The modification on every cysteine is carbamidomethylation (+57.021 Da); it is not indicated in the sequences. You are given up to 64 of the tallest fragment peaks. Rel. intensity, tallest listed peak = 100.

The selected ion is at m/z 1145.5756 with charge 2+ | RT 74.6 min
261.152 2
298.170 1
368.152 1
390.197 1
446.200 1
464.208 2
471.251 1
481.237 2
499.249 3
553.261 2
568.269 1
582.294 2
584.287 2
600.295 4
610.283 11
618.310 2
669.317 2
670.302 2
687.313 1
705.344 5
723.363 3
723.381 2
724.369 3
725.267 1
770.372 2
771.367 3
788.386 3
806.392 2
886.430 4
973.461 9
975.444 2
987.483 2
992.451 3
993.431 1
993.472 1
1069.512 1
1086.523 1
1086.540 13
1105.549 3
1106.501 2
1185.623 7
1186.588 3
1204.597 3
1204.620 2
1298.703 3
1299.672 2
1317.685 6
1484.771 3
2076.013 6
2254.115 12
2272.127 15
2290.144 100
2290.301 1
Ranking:
* TLNSTTSTGEIVISYLGYENK [99%]
Formula: C100H160N24O37 | Calculated monoisotopic mass: 2289.1376 Da | Bond coverage: 14 of 20 | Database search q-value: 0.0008 | Protein: TonB-dependent Receptor Plug Domain (SAMN05444388_10978, A0A1M5S0F2) | Residues: 60-80 | Neutral mass: 2289.137 Da | Peptide ends: one end was not made by the enzyme
Fragment annotation:
261.152 2 y2
298.170 1 none
368.152 1 none
390.197 1 y3
446.200 1 none
464.208 2 none
471.251 1 none
481.237 2 none
499.249 3 b5-H2O
553.261 2 y4
568.269 1 none
582.294 2 none
584.287 2 none
600.295 4 b6-H2O
610.283 11 y5
618.310 2 b6
669.317 2 none
670.302 2 none
687.313 1 none
705.344 5 b7
723.363 3 y6
723.381 2 none
724.369 3 none
725.267 1 none
770.372 2 none
771.367 3 none
788.386 3 b8-H2O
806.392 2 b8
886.430 4 y7
973.461 9 y8
975.444 2 b10-NH3
987.483 2 none
992.451 3 b10
993.431 1 none
993.472 1 none
1069.512 1 y9-NH3
1086.523 1 none
1086.540 13 y9
1105.549 3 b11
1106.501 2 none
1185.623 7 y10
1186.588 3 b12-H2O
1204.597 3 b12
1204.620 2 none
1298.703 3 y11
1299.672 2 b13-H2O
1317.685 6 b13
1484.771 3 y13
2076.013 6 y19
2254.115 12 none
2272.127 15 none
2290.144 100 precursor
2290.301 1 none

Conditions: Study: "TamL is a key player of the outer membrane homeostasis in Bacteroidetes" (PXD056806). Species: Flavobacterium johnsoniae. The sample: medium: CYE medium. The proteins were cleaved with trypsin. Measured on timsTOF Pro.